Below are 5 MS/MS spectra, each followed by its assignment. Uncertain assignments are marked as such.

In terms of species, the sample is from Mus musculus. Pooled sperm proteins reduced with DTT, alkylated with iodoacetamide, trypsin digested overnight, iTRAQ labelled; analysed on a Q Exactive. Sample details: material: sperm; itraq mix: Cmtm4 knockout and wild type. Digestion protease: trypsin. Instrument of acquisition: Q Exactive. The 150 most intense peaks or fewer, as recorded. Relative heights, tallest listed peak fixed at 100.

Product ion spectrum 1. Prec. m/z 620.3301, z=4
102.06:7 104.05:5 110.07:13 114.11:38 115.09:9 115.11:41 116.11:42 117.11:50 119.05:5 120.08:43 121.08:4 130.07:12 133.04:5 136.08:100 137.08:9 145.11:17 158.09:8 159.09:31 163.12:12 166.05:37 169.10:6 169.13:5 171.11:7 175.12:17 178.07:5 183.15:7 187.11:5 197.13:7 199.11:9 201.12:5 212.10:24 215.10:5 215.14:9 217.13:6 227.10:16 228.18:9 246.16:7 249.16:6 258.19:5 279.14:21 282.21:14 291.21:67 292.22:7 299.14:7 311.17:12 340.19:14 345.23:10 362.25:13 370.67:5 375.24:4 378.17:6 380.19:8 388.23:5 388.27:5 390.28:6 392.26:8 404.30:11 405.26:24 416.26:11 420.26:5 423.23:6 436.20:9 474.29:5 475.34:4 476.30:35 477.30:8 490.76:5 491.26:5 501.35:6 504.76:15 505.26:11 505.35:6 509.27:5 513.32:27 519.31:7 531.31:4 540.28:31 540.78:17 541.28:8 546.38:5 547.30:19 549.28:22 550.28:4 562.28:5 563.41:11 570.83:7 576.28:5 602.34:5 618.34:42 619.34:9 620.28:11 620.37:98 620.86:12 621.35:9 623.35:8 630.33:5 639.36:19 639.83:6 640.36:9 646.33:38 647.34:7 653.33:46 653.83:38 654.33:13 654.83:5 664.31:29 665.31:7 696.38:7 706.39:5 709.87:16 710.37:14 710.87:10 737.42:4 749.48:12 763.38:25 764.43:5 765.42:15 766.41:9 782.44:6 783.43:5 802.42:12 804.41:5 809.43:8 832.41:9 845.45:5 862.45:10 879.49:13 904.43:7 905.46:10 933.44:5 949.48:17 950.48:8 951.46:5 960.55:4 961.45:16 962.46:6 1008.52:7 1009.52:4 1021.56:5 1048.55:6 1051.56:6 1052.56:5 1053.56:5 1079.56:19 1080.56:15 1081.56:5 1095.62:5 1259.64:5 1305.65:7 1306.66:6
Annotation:
| m/z | ion |
|---|---|
| 175.12 | y_1 +R |
| 436.20 | y_3 +TC[Carbamidomethyl] |
| 549.28 | y_4 +L |
| 664.31 | y_5 +D |
| 763.38 | y_6 +V |
| 862.45 | y_7 +V |
| 949.48 | y_8 +S |
| 1048.55 | y_9 +V |
| 1259.64 | y_11 +PN |
| 630.33 | y_11(2+) |
| 258.19 | b_1 +[iTRAQ4plex]-L |
| 416.26 | b_3 +TG |
| 547.30 | b_4 +M |
| 618.34 | b_5 +A |
| 765.42 | b_6 +F |
| 1021.56 | b_18(2+) |
| 158.09 | y_1-NH3 |
| 706.39 | b_12-H2O(2+) |
| 388.27 | a_3 |
| 519.31 | a_4 |
| 311.17 | internal PNV |
| 474.29 | internal AFRV |
| 509.27 | internal PTPNV |
| 104.05 | imm M |
| 120.08 | imm F |
| 133.04 | imm C(cam) |
| 145.11 | cleaved tag |
| 114.11 | reporter |
| 115.11 | reporter |
| 116.11 | reporter |
| 117.11 | reporter |
| 121.08 | imm F 13C |
| 619.34 | b_5 13C |
| 665.31 | y_5 13C |
| 766.41 | b_6 13C |
| 950.48 | y_8 13C |
Suggested sequence: [iTRAQ4plex]-LTGMAFRVPTPNVSVVDLTC[Carbamidomethyl]R selected as M+1
Match probability: 55%
Other candidates: [iTRAQ4plex]-LTGMAFRVPTPN[Deamidated]VSVVDLTC[Carbamidomethyl]R (confidence 35%)
The 1 Da shift has two readings: isotope or deamidation.

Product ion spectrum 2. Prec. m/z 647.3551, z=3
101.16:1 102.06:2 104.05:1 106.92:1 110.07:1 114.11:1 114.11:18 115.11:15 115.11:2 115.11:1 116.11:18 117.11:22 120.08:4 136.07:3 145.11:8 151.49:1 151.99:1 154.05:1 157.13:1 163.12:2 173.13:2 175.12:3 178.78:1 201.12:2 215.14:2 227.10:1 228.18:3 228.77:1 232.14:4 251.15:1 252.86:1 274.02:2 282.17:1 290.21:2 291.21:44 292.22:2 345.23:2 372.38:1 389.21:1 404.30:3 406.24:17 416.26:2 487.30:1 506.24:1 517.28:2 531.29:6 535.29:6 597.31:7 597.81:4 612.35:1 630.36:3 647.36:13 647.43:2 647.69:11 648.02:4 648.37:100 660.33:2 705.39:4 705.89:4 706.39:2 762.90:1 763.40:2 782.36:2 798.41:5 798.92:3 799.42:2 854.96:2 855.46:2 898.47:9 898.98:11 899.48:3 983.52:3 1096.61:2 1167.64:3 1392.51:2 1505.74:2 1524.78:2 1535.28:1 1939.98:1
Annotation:
| m/z | ion |
|---|---|
| 291.21 | y_1 +K[iTRAQ4plex] |
| 406.24 | y_2 +D |
| 535.29 | y_3 +E |
| 983.52 | y_7 |
| 1096.61 | y_8 +L |
| 1167.64 | y_9 +A |
| 705.39 | y_11(2+) +EL |
| 1524.78 | y_12 +D |
| 762.90 | y_12(2+) |
| 798.41 | y_13(2+) +A |
| 854.96 | y_14(2+) +L |
| 232.14 | b_1 +[iTRAQ4plex]-S |
| 345.23 | b_2 +L |
| 416.26 | b_3 +A |
| 531.29 | b_4 +D |
| 660.33 | b_5 +E |
| 389.21 | y_2-NH3 |
| 517.28 | y_3-H2O |
| 630.36 | y_4-H2O |
| 102.06 | imm E |
| 145.11 | cleaved tag |
| 114.11 | reporter |
| 114.11 | reporter |
| 115.11 | reporter |
| 115.11 | reporter |
| 115.11 | reporter |
| 116.11 | reporter |
| 117.11 | reporter |
| 292.22 | y_1 13C |
| 705.89 | y_11(2+) 13C |
| 706.39 | y_11(2+) 13C2 |
| 763.40 | y_12(2+) 13C |
| 798.92 | y_13(2+) 13C |
| 799.42 | y_13(2+) 13C2 |
| 855.46 | y_14(2+) 13C |
Suggested sequence: [iTRAQ4plex]-SLADELALVDVLEDK[iTRAQ4plex] with a sodium ion in place of a proton (+21.982 Da); the site is not settled
Match probability: 90%
Other candidates: nothing close

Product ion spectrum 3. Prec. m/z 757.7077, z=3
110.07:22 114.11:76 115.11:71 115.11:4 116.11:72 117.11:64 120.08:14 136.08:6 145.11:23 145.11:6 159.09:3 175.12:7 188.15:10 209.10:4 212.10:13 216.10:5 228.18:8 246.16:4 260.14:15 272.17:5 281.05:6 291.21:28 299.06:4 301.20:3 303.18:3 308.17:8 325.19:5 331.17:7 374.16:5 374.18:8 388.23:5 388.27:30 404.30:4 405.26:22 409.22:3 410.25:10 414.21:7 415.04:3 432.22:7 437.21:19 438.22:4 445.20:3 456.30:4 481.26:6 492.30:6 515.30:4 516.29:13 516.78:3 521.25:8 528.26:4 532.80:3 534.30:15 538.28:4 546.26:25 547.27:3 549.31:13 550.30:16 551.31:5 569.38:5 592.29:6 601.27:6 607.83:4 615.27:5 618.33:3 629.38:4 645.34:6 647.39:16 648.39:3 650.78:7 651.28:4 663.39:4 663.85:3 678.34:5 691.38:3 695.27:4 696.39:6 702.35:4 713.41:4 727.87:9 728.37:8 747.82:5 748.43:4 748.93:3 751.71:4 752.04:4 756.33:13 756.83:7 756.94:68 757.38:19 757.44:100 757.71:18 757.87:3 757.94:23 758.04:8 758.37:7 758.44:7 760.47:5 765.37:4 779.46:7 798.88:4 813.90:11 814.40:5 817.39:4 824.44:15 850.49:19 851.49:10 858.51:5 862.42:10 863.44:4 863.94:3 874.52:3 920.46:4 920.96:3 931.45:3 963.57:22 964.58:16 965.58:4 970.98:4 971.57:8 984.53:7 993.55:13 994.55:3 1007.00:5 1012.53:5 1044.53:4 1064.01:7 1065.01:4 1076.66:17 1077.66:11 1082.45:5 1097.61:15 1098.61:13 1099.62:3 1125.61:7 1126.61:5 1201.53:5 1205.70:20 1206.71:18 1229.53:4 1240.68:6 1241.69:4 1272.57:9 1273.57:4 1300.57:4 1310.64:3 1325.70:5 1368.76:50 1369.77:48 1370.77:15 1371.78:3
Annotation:
| m/z | ion |
|---|---|
| 291.21 | y_1 +K[iTRAQ4plex] |
| 405.26 | y_2 +N |
| 534.30 | y_3 +E |
| 647.39 | y_4 +L |
| 760.47 | y_5 +I |
| 874.52 | y_6 +N |
| 971.57 | y_7 +P |
| 727.87 | y_12(2+) |
| 813.90 | y_14(2+) +GD |
| 920.46 | y_16(2+) +NV |
| 970.98 | y_17(2+) +T |
| 260.14 | b_1 +[iTRAQ4plex]-D |
| 331.17 | b_2 +A |
| 432.22 | b_3 +T |
| 546.26 | b_4 +N |
| 645.34 | b_5 +V |
| 702.35 | b_6 +G |
| 817.39 | b_7 +D |
| 1082.45 | b_10 +E[Cation:Na]GG |
| 1229.53 | b_11 +F |
| 1300.57 | b_12 +A |
| 388.23 | y_2-NH3 |
| 516.29 | y_3-H2O |
| 629.38 | y_4-H2O |
| 414.21 | b_3-H2O |
| 528.26 | b_4-H2O |
| 303.18 | a_2 |
| 1201.53 | a_11 |
| 1272.57 | a_12 |
| 751.71 | p-H2O(3+) |
| 757.71 | p(3+) |
| 325.19 | internal PNI |
| 120.08 | imm F |
| 114.11 | reporter |
| 115.11 | reporter |
| 115.11 | reporter |
| 116.11 | reporter |
| 117.11 | reporter |
| 547.27 | b_4 13C |
| 648.39 | y_4 13C |
| 728.37 | y_12(2+) 13C |
| 752.04 | p-H2O(3+) 13C |
| 758.04 | p(3+) 13C |
| 758.37 | p(3+) 13C2 |
| 814.40 | y_14(2+) 13C |
| 920.96 | y_16(2+) 13C |
| 1273.57 | a_12 13C |
Suggested sequence: [iTRAQ4plex]-DATNVGDEGGFAPNILENK[iTRAQ4plex] + a sodium ion in place of a proton (+21.982 Da) (site open)
Match probability: 90%
Other candidates: nothing close

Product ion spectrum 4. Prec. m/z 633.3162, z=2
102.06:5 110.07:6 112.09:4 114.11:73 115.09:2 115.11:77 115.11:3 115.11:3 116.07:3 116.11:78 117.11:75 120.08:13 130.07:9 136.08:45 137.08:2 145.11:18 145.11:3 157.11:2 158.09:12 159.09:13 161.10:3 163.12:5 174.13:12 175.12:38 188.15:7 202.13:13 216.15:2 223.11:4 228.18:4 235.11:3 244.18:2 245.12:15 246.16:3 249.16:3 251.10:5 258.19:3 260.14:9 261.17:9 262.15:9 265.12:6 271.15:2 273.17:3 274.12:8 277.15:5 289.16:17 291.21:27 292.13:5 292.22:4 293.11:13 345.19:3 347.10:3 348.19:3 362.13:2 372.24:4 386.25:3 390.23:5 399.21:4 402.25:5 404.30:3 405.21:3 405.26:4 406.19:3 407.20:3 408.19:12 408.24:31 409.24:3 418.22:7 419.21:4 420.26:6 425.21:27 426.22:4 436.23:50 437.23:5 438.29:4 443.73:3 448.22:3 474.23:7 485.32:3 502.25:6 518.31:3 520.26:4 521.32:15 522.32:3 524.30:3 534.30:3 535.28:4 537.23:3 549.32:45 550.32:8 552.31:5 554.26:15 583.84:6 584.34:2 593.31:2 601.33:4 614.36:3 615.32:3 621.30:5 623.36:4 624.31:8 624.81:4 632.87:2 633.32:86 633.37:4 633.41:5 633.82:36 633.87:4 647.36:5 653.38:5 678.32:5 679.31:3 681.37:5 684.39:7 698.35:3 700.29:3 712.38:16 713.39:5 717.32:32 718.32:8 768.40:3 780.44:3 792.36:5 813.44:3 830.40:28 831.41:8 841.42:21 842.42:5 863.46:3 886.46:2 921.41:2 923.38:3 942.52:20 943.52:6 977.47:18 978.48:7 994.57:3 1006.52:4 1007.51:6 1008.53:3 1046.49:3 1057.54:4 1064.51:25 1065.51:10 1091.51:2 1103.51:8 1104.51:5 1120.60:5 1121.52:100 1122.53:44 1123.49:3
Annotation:
| m/z | ion |
|---|---|
| 175.12 | y_1 +R |
| 262.15 | y_2 +S |
| 425.21 | y_3 +Y |
| 554.26 | y_4 +E |
| 717.32 | y_5 +Y |
| 830.40 | y_6 +L |
| 977.47 | y_7 +F |
| 1064.51 | y_8 +S |
| 202.13 | b_1 +[iTRAQ4plex]-G |
| 289.16 | b_2 +S |
| 436.23 | b_3 +F |
| 549.32 | b_4 +L |
| 712.38 | b_5 +Y |
| 841.42 | b_6 +E |
| 1091.51 | b_8 +YS |
| 157.11 | y_1-H2O |
| 158.09 | y_1-NH3 |
| 245.12 | y_2-NH3 |
| 407.20 | y_3-H2O |
| 408.19 | y_3-NH3 |
| 537.23 | y_4-NH3 |
| 700.29 | y_5-NH3 |
| 1046.49 | y_8-H2O |
| 271.15 | b_2-H2O |
| 418.22 | b_3-H2O |
| 174.13 | a_1 |
| 261.17 | a_2 |
| 408.24 | a_3 |
| 521.32 | a_4 |
| 684.39 | a_5 |
| 624.31 | p-H2O(2+) |
| 633.32 | p(2+) |
| 223.11 | internal YS-CO |
| 235.11 | internal SF |
| 249.16 | internal LY-CO |
| 251.10 | internal YS |
| 265.12 | internal YE-CO |
| 277.15 | internal LY |
| 293.11 | internal YE |
| 348.19 | internal SFL |
| 102.06 | imm E |
| 112.09 | imm R-NH3 |
| 120.08 | imm F |
| 136.08 | imm Y |
| 145.11 | cleaved tag |
| 114.11 | reporter |
| 115.11 | reporter |
| 115.11 | reporter |
| 115.11 | reporter |
| 116.11 | reporter |
| 117.11 | reporter |
| 137.08 | imm Y 13C |
| 409.24 | a_3 13C |
| 426.22 | y_3 13C |
| 437.23 | b_3 13C |
| 522.32 | a_4 13C |
| 550.32 | b_4 13C |
| 624.81 | p-H2O(2+) 13C |
| 633.82 | p(2+) 13C |
| 713.39 | b_5 13C |
| 718.32 | y_5 13C |
| 831.41 | y_6 13C |
| 842.42 | b_6 13C |
| 978.48 | y_7 13C |
| 1065.51 | y_8 13C |
Suggested sequence: [iTRAQ4plex]-GSFLYEYSR
Match probability: 99%
Other candidates: nothing close

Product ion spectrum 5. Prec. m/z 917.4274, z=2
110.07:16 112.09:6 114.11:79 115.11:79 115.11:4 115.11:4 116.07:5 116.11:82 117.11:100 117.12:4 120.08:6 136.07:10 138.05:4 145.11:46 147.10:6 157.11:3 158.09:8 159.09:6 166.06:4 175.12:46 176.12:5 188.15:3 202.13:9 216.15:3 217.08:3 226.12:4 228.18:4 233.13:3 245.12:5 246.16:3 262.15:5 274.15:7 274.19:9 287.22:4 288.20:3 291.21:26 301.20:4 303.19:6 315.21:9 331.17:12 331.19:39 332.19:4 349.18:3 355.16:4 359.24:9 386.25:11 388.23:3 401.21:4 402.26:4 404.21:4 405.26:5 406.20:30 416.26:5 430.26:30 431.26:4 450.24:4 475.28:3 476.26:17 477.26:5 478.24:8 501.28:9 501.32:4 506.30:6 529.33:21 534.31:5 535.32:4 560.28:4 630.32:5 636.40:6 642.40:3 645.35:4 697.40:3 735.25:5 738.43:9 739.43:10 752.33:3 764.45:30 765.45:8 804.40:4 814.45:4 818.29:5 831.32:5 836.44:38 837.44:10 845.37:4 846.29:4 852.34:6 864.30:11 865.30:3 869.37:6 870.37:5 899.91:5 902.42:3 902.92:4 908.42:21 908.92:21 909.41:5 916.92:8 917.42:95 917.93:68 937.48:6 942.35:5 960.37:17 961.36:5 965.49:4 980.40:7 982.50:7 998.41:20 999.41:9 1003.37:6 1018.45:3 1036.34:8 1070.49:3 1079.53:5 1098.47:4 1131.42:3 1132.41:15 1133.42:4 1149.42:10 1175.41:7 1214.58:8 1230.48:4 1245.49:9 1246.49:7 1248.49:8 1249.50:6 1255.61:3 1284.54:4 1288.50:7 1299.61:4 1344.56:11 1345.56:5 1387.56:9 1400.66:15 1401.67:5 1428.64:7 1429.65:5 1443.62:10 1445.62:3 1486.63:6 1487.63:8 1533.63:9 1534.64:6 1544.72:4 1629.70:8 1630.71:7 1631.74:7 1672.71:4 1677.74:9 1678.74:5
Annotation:
| m/z | ion |
|---|---|
| 175.12 | y_1 +R |
| 262.15 | y_2 +S |
| 349.18 | y_3 +S |
| 406.20 | y_4 +G |
| 869.37 | y_8 |
| 998.41 | y_9 +E |
| 752.33 | y_14(2+) |
| 331.19 | b_1 +[iTRAQ4plex]-W |
| 430.26 | b_2 +V |
| 529.33 | b_3 +V |
| 642.40 | b_4 +I |
| 836.44 | b_6 +GD[Cation:Na] |
| 965.49 | b_7 +E |
| 1079.53 | b_8 +N |
| 1299.61 | b_10 +YG |
| 1428.64 | b_11 +E |
| 157.11 | y_1-H2O |
| 158.09 | y_1-NH3 |
| 245.12 | y_2-NH3 |
| 331.17 | y_3-H2O |
| 852.34 | y_8-NH3 |
| 980.40 | y_9-H2O |
| 1175.41 | y_11-NH3 |
| 1288.50 | y_12-NH3 |
| 1387.56 | y_13-NH3 |
| 1486.63 | y_14-NH3 |
| 303.19 | a_1 |
| 402.26 | a_2 |
| 937.48 | a_7 |
| 1400.66 | a_11 |
| 908.42 | p-H2O(2+) |
| 917.42 | p(2+) |
| 112.09 | imm R-NH3 |
| 136.07 | imm Y |
| 159.09 | imm W |
| 145.11 | cleaved tag |
| 114.11 | reporter |
| 115.11 | reporter |
| 115.11 | reporter |
| 115.11 | reporter |
| 116.11 | reporter |
| 117.11 | reporter |
| 117.12 | reporter |
| 176.12 | y_1 13C |
| 332.19 | b_1 13C |
| 431.26 | b_2 13C |
| 837.44 | b_6 13C |
| 870.37 | y_8 13C |
| 908.92 | p-H2O(2+) 13C |
| 917.93 | p(2+) 13C |
| 1401.67 | a_11 13C |
| 1429.65 | b_11 13C |
| 1487.63 | y_14-NH3 13C |
Suggested sequence: [iTRAQ4plex]-WVVIGDENYGEGSSR with a sodium ion in place of a proton (+21.982 Da) (unlocalised)
Match probability: 90%
Other candidates: nothing close